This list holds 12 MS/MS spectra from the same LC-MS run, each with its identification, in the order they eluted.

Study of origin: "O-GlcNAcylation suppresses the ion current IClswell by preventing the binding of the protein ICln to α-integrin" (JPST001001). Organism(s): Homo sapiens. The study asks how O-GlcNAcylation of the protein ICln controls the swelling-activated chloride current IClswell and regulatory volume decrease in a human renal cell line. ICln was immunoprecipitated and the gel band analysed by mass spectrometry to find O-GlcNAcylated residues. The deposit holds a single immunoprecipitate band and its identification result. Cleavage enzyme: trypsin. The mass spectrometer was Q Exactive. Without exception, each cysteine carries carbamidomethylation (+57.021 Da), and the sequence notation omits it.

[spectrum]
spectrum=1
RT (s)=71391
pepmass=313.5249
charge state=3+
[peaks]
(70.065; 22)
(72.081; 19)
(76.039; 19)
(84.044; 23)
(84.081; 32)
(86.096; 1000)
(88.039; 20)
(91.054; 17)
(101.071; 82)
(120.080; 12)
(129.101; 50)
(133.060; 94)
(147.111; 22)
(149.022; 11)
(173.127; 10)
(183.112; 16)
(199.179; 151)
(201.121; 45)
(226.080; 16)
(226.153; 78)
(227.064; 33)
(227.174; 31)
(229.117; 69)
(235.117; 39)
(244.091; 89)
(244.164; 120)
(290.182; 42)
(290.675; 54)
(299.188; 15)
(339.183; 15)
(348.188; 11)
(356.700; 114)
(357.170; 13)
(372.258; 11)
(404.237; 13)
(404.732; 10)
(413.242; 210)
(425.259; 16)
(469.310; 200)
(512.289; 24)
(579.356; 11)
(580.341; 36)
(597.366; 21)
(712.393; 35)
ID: LLDQPKPK
P(correct): 0.99
Annotated peaks: imm. P at 70.065, imm. Q-NH3 at 84.044, imm. K-NH3 at 84.081, imm. L/I at 86.096, imm. D at 88.039, imm. Q at 101.071, y1-H2O at 129.101, y1 at 147.111, a2 at 199.179, internal LD-CO at 201.121, y2-H2O at 226.153, b2 at 227.174, internal LD at 229.117, internal DQ at 244.091, y2 at 244.164, y5-NH3++ at 290.675, y5++ at 299.188, y6-NH3++ at 348.188, y6++ at 356.700, y3 at 372.258, y7-H2O++ at 404.237, y7-NH3++ at 404.732, y7++ at 413.242, y4 at 469.310, y5-NH3 at 580.341, y5 at 597.366, y6 at 712.393

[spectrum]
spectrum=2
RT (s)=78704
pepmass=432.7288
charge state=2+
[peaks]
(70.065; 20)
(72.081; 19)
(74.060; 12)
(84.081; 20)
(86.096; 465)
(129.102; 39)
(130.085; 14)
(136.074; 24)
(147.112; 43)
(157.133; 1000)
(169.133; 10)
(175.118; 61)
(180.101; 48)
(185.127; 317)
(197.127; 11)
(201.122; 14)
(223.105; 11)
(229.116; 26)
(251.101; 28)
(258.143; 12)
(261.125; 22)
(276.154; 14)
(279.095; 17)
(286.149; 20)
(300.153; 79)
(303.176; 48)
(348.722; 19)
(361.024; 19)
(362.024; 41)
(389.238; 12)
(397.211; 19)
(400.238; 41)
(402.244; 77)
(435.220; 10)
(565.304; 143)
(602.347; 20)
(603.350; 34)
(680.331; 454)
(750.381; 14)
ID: AIDYVQR
P(correct): 0.99
Annotated peaks: imm. V at 72.081, imm. L/I at 86.096, imm. Y at 136.074, a2 at 157.133, y1 at 175.118, b2 at 185.127, internal ID-CO at 201.122, internal ID at 229.116, internal DY-CO at 251.101, internal DY at 279.095, y2-NH3 at 286.149, b3 at 300.153, y2 at 303.176, y6++ at 397.211, y3 at 402.244, y4 at 565.304, y5 at 680.331

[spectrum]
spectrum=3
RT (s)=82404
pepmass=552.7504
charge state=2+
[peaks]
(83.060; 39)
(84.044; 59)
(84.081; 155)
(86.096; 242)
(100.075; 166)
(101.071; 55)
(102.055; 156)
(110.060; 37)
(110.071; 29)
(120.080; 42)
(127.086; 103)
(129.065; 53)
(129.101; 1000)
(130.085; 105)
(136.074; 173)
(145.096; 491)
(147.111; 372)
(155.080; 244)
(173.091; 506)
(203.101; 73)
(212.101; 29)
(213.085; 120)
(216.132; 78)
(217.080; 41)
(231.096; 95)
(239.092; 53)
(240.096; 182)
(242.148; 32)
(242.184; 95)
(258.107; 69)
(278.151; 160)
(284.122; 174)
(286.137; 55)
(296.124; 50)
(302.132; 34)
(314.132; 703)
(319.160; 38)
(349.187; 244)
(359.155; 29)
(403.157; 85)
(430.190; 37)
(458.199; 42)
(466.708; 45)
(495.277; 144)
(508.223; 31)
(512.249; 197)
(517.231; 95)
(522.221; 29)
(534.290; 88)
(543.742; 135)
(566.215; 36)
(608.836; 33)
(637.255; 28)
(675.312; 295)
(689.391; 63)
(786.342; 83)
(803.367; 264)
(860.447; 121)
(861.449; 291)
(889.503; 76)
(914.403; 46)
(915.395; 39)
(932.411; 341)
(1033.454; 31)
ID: ATEQYYAMK
P(correct): 0.99
Annotated peaks: imm. E-H2O at 84.044, imm. K-NH3 at 84.081, imm. Q at 101.071, imm. E at 102.055, y1-H2O at 129.101, y1-NH3 at 130.085, imm. Y at 136.074, a2 at 145.096, y1 at 147.111, b2-H2O at 155.080, b2 at 173.091, internal TE-CO at 203.101, internal TE-H2O at 213.085, internal TE at 231.096, internal EQ-H2O at 240.096, internal EQ at 258.107, y2 at 278.151, b3-H2O at 284.122, b3 at 302.132, y3 at 349.187, internal TEQ at 359.155, b4 at 430.190, y7-NH3++ at 458.199, y7++ at 466.708, y8-H2O++ at 508.223, y4 at 512.249, y8++ at 517.231, precursor-H2O++ at 543.742, y5 at 675.312, y6-NH3 at 786.342, y6 at 803.367, y7-H2O at 914.403, y7 at 932.411, y8 at 1033.454

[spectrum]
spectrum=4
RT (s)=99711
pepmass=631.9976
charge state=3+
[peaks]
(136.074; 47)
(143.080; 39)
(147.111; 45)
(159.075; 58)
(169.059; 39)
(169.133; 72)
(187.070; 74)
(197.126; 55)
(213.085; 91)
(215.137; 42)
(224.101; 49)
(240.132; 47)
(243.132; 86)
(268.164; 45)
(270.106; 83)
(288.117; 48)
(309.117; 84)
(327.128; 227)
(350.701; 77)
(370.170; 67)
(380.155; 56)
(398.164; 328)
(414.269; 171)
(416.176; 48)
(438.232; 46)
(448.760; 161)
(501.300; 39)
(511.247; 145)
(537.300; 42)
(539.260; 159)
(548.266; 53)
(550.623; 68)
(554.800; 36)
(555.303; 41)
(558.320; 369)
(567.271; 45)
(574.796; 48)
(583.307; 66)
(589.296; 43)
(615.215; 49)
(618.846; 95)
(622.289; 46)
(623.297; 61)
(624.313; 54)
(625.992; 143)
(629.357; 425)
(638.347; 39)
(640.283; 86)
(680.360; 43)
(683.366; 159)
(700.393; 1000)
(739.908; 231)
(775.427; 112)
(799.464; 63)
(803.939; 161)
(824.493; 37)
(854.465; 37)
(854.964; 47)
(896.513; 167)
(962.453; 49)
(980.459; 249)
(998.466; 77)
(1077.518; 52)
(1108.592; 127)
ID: EGTGALEKPDPVAAGSPGLK
P(correct): 0.99
Annotated peaks: internal AA at 143.080, y1 at 147.111, a2 at 159.075, b2-H2O at 169.059, internal PV-CO at 169.133, b2 at 187.070, internal PV at 197.126, internal PD at 213.085, internal LE-CO at 215.137, internal LE at 243.132, internal PVA at 268.164, b3-H2O at 270.106, b3 at 288.117, b4-H2O at 327.128, y8++ at 350.701, b5-H2O at 398.164, y4 at 414.269, b5 at 416.176, internal KPDP at 438.232, y10++ at 448.760, y5 at 501.300, b6-H2O at 511.247, b11-H2O++ at 539.260, b11++ at 548.266, y12++ at 554.800, y12++ isotope at 555.303, y6 at 558.320, y13++ at 618.846, b13-H2O++ at 624.313, precursor-H2O+++ at 625.992, y7 at 629.357, b7-H2O at 640.283, y14++ at 683.366, y8 at 700.393, y15++ at 739.908, y16++ at 775.427, y9 at 799.464, y17++ at 803.939, y18++ at 854.465, y18++ isotope at 854.964, y10 at 896.513, b10-H2O at 980.459, b10 at 998.466, b11-H2O at 1077.518, y12 at 1108.592

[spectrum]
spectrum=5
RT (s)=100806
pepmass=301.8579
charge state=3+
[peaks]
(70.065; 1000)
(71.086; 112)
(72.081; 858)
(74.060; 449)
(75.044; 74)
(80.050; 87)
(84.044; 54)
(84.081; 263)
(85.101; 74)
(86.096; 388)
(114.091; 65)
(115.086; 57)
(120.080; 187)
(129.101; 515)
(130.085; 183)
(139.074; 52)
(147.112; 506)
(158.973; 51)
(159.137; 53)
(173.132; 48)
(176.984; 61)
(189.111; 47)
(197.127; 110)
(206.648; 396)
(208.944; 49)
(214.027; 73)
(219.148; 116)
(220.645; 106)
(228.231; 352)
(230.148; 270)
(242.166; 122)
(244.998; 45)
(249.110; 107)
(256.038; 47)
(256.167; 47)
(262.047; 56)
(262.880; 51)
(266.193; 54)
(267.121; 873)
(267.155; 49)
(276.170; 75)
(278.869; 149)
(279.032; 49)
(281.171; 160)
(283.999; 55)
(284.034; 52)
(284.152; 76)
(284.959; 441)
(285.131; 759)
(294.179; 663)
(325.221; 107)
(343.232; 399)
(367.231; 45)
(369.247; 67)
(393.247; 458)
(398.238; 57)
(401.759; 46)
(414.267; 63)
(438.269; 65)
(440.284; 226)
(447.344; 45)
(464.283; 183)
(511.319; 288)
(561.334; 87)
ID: TKIPAVFK
P(correct): 0.99
Annotated peaks: imm. P at 70.065, imm. V at 72.081, y1++ at 74.060, imm. K-NH3 at 84.081, imm. L/I at 86.096, imm. F at 120.080, y1-H2O at 129.101, y1-NH3 at 130.085, y1 at 147.112, y3++ at 197.127, b4++ at 220.645, b2 at 230.148, b5++ at 256.167, y2-H2O at 276.170, y5++ at 281.171, y2 at 294.179, b3-H2O at 325.221, b3 at 343.232, y3 at 393.247, y7++ at 401.759, b4 at 440.284, y4 at 464.283, b5 at 511.319, y5 at 561.334

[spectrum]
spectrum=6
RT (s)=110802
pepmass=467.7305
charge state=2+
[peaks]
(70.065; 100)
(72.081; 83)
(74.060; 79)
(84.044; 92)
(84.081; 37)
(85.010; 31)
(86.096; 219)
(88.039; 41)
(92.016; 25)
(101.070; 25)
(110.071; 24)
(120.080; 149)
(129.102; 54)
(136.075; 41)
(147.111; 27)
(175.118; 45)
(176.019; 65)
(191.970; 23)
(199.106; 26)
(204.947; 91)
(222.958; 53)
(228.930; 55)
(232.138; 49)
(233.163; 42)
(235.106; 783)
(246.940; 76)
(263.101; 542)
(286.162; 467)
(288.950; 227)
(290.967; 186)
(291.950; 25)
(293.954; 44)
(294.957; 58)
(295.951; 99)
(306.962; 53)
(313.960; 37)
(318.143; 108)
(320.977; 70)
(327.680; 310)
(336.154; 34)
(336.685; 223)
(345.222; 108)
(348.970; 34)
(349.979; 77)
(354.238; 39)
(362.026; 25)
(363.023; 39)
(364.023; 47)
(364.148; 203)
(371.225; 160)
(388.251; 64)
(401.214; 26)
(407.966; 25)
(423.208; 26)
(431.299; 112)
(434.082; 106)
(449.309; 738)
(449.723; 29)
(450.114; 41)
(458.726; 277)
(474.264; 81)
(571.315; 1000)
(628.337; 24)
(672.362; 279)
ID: DFTPELGR
P(correct): 0.99
Annotated peaks: imm. P at 70.065, imm. T at 74.060, imm. E-H2O at 84.044, imm. L/I at 86.096, a1 at 88.039, imm. F at 120.080, y1 at 175.118, internal TP at 199.106, y2 at 232.138, a2 at 235.106, b2 at 263.101, y5++ at 286.162, y6-H2O++ at 327.680, a3 at 336.154, y6++ at 336.685, y3 at 345.222, b3 at 364.148, y7-H2O++ at 401.214, precursor-H2O++ at 458.726, y4 at 474.264, y5 at 571.315, y6 at 672.362

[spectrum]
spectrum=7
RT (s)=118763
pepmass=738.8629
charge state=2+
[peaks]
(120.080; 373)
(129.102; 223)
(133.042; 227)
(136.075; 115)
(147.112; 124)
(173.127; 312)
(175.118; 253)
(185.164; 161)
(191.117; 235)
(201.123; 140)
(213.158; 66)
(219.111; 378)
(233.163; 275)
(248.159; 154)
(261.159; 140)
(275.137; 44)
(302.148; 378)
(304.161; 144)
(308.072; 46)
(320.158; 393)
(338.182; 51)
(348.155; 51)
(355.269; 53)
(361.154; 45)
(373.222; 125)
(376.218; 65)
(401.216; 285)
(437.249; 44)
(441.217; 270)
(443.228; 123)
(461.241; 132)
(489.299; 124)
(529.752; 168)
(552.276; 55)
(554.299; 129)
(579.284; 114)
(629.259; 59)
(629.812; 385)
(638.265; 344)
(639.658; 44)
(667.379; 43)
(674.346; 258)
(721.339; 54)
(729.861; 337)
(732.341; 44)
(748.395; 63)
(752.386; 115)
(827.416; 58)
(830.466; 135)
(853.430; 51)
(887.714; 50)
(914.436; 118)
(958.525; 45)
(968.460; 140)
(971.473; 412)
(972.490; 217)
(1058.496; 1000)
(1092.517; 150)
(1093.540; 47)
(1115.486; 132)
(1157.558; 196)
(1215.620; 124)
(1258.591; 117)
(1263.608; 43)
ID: AFTVSGSCLIHER
P(correct): 0.99
Annotated peaks: imm. F at 120.080, imm. C(cam) at 133.042, internal TV-CO at 173.127, y1 at 175.118, a2 at 191.117, internal TV at 201.123, b2 at 219.111, b3-H2O at 302.148, y2 at 304.161, b3 at 320.158, internal SCL at 361.154, b4-H2O at 401.216, y3 at 441.217, y9++ at 529.752, y4 at 554.299, y10++ at 579.284, y11++ at 629.812, y5 at 667.379, precursor-H2O++ at 729.861, y6 at 827.416, y7 at 914.436, y8 at 971.473, y9 at 1058.496, y10 at 1157.558

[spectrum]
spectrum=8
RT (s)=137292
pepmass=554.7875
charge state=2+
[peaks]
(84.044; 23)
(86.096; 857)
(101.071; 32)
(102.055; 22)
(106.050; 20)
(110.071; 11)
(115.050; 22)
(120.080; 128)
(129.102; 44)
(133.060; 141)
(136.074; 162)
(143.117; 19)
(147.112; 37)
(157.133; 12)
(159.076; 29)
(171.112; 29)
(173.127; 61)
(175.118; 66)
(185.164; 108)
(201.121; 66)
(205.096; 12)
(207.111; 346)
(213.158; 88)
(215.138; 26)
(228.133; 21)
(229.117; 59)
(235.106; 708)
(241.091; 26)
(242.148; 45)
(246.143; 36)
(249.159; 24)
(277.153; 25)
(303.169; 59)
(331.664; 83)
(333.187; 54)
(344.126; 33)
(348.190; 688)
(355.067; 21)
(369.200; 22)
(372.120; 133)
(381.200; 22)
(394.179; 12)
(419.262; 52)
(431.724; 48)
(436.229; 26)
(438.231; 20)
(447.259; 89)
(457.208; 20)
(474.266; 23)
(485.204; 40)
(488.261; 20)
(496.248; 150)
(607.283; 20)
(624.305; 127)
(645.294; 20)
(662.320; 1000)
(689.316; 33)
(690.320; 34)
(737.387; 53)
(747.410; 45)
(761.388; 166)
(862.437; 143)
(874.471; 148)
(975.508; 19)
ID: AYLVPENFR
P(correct): 0.99
Annotated peaks: imm. E-H2O at 84.044, imm. L/I at 86.096, imm. E at 102.055, imm. F at 120.080, imm. Y at 136.074, y1 at 175.118, internal LV-CO at 185.164, a2 at 207.111, internal LV at 213.158, b2 at 235.106, internal YL-CO at 249.159, internal YL at 277.153, y5++ at 331.664, b3 at 348.190, y6++ at 381.200, a4 at 419.262, y3 at 436.229, b4 at 447.259, y5-NH3 at 645.294, y5 at 662.320, y6 at 761.388, y7 at 874.471

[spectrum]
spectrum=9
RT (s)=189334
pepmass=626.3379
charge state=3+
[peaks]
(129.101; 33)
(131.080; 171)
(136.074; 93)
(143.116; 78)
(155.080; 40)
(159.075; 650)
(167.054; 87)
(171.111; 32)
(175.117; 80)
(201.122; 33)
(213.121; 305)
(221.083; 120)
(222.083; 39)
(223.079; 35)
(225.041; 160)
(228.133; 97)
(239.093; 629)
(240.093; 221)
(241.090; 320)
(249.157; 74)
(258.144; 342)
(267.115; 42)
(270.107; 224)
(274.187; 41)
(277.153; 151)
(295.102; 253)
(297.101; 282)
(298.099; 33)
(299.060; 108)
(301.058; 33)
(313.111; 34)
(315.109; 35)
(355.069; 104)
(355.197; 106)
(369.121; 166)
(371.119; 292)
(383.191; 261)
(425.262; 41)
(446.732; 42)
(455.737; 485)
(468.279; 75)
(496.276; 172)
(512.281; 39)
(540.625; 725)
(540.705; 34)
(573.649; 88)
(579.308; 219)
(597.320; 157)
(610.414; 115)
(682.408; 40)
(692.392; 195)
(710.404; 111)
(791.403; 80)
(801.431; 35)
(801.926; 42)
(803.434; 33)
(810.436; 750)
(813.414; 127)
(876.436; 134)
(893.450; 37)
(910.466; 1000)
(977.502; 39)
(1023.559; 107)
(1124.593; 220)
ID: SAVPGDLLTLPGTTEHLR
P(correct): 0.99
Annotated peaks: a2 at 131.080, b2 at 159.075, y1 at 175.117, b3 at 258.144, internal PGD at 270.107, b4 at 355.197, internal PGDL at 383.191, y3 at 425.262, y8-H2O++ at 446.732, y8++ at 455.737, internal PGDLL at 496.276, y9++ at 512.281, y15+++ at 540.625, y16+++ at 573.649, internal PGDLLT at 597.320, y15-H2O++ at 801.431, y15-NH3++ at 801.926, y15++ at 810.436, y7 at 813.414, y8-NH3 at 893.450, y8 at 910.466, y9 at 1023.559, y10 at 1124.593

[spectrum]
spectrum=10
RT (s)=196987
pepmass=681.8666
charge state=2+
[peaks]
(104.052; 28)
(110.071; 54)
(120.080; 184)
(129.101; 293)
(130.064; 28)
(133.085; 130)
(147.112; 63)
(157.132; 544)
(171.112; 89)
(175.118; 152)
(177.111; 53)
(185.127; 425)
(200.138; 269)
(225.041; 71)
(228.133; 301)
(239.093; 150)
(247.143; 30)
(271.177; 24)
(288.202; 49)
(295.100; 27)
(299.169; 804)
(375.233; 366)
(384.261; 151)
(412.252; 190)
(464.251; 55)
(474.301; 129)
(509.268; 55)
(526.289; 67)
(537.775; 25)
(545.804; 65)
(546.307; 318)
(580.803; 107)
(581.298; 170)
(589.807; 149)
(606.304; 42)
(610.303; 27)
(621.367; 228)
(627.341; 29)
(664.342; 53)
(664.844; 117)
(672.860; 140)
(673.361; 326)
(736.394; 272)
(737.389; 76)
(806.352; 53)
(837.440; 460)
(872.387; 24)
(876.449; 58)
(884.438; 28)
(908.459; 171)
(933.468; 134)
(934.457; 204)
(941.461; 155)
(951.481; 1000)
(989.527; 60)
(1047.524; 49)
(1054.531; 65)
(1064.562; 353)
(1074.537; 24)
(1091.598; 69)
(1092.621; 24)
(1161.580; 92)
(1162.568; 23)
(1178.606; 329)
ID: ALNLNTDFVSLR
P(correct): 0.99
Annotated peaks: imm. F at 120.080, a2 at 157.132, y1 at 175.118, b2 at 185.127, internal LN-CO at 200.138, internal LN at 228.133, internal FV at 247.143, a3 at 271.177, y2 at 288.202, b3 at 299.169, y3 at 375.233, b4 at 412.252, y4 at 474.301, b5-NH3 at 509.268, b5 at 526.289, y10-H2O++ at 580.803, y10-NH3++ at 581.298, y10++ at 589.807, y5 at 621.367, b6 at 627.341, precursor-H2O++ at 672.860, precursor-NH3++ at 673.361, y6 at 736.394, y7 at 837.440, y8-H2O at 933.468, y8-NH3 at 934.457, y8 at 951.481, y9 at 1064.562, y10-NH3 at 1161.580, y10 at 1178.606

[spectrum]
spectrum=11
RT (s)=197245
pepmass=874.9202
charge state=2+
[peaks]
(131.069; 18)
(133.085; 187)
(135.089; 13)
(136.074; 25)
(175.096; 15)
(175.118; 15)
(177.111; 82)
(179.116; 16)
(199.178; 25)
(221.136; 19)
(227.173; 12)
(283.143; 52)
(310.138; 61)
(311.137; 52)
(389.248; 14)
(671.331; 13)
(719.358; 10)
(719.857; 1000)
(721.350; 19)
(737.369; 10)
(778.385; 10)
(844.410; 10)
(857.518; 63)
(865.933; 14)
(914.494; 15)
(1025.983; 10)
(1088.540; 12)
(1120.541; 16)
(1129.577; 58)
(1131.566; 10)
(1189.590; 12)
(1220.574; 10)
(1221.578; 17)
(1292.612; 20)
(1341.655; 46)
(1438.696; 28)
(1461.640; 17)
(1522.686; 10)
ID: FYPPDPAQLSEDITR
P(correct): 0.90
Annotated peaks: imm. Y at 136.074, y1 at 175.118, a2 at 283.143, internal PPD at 310.138, b2 at 311.137, y3 at 389.248, y12++ at 671.331, y13++ at 719.857, y10 at 1129.577, y12 at 1341.655, y13 at 1438.696

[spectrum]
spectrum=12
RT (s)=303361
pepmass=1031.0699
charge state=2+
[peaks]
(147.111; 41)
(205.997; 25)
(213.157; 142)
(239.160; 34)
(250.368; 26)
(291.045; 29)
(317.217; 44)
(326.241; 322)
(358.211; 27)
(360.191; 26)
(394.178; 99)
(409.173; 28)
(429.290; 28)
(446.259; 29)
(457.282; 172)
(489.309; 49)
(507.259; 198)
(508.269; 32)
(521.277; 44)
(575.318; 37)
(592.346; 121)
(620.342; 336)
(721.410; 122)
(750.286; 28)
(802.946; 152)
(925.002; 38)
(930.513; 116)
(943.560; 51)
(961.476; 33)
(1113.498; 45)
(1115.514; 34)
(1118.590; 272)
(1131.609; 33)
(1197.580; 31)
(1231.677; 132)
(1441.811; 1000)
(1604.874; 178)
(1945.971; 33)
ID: VLLMYPILSTGNTVIEAVK
P(correct): 0.90
Annotated peaks: y1 at 147.111, b2 at 213.157, y3 at 317.217, b3 at 326.241, internal LLM at 358.211, y4 at 446.259, b4 at 457.282, internal LLMY at 521.277, a5 at 592.346, b5 at 620.342, y14++ at 721.410, y15++ at 802.946, y17++ at 925.002, y9 at 930.513, b8 at 943.560, y11 at 1118.590, y12 at 1231.677, y14 at 1441.811, y15 at 1604.874